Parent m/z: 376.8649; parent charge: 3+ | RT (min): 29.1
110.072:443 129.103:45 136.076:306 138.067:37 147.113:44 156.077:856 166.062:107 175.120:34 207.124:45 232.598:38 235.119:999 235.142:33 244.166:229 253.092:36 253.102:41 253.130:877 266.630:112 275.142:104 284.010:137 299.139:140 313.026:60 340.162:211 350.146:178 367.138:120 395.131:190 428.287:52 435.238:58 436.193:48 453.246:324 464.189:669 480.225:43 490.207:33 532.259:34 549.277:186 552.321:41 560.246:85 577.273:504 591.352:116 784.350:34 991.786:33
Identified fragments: 156.077 [y1], 253.130 [y2], 340.162 [y3], 453.246 [y4], 235.119 [b2], 350.146 [b3], 464.189 [b4], 232.598 [b4^2], 577.273 [b5], 138.067 [y1-H2O], 435.238 [y4-H2O], 560.246 [b5-NH3], 207.124 [a2], 436.193 [a4], 549.277 [a5], 253.092 [int HD], 367.138 [int HDN], 110.072 [imm(H)]
Best match: PHDNIVISPH 99%
PTMs: none; Precursor error: +0.5 ppm; Matched intensity: 74%; Backbone bonds with an ion: 8 of 9; Protein: Glia-derived nexin (SERPINE2, P07093); Organism: Homo sapiens; Neutral mass: 1127.573 Da

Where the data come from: Species: Homo sapiens. Fragmentation: HCD.